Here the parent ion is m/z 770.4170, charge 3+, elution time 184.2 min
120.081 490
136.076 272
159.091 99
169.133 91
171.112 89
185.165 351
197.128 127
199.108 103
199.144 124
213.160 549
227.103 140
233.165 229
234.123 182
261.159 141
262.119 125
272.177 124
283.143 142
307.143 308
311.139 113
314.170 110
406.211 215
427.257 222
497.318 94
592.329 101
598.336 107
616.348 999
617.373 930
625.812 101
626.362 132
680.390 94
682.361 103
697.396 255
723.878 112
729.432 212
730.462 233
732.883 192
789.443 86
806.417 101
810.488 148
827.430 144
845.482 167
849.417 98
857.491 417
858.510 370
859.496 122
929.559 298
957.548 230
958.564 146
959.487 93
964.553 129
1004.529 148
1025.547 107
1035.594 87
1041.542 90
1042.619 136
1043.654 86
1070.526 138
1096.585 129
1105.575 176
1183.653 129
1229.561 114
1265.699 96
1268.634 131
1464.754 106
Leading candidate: VLVDVATFPVYTM[Oxidation]GAIPIVC[Carbamidomethyl]K
ID confidence: 0.99
PTMs: oxidation on M13 and carbamidomethylation on C20
Formula: C107H173N23O29S2
Mass error: +3.5 ppm
Matched intensity: 48%
Backbone bonds with an ion: 12 of 20
Protein match: Endonuclease domain-containing 1 protein (ENDOD1, O94919)
Residues: 433-453
Taxon: Homo sapiens
Neutral mass: 2308.229 Da
Stretches of unproven order: V1-L2, V3-D4, V5-T7, P9-V10, G14-A15, P17-I18, C20-K21
Peak annotations:
120.081 490 immonium F
136.076 272 immonium Y
159.091 99 none
169.133 91 internal PV-CO
171.112 89 internal VA
185.165 351 a2
197.128 127 internal PV
199.108 103 none
199.144 124 none
213.160 549 b2
227.103 140 none
233.165 229 none
234.123 182 none
261.159 141 none
262.119 125 none
272.177 124 none
283.143 142 none
307.143 308 y2
311.139 113 none
314.170 110 internal VDV
406.211 215 y3
427.257 222 b4
497.318 94 none
592.329 101 none
598.336 107 none
616.348 999 y5
617.373 930 none
625.812 101 y11-H2O++
626.362 132 none
680.390 94 none
682.361 103 none
697.396 255 none
723.878 112 y13-H2O++
729.432 212 y6
730.462 233 none
732.883 192 y13++
789.443 86 none
806.417 101 y14++
810.488 148 none
827.430 144 none
845.482 167 b8
849.417 98 none
857.491 417 y8
858.510 370 none
859.496 122 none
929.559 298 none
957.548 230 none
958.564 146 none
959.487 93 none
964.553 129 none
1004.529 148 y9
1025.547 107 none
1035.594 87 none
1041.542 90 none
1042.619 136 none
1043.654 86 none
1070.526 138 none
1096.585 129 y20-H2O++
1105.575 176 y10
1183.653 129 none
1229.561 114 none
1265.699 96 none
1268.634 131 y11
1464.754 106 y13
Further peaks fit a co-eluting peptide: WIQGLQETNPTLAQIPVVFR (3+, m/z 770.76): b5 598.336, y5 617.373, y6 730.462, y8 929.559, b9 1070.526

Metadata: The sample material stems from Homo sapiens. The sample: material: prostate tissue, FFPE radical prostatectomy; extract: whole cell protein extract, FASP digest; method: super-SILAC spike-in, SAX fractionation, Q Exactive. Enzyme used for proteolysis: trypsin. The method of fragmentation was HCD.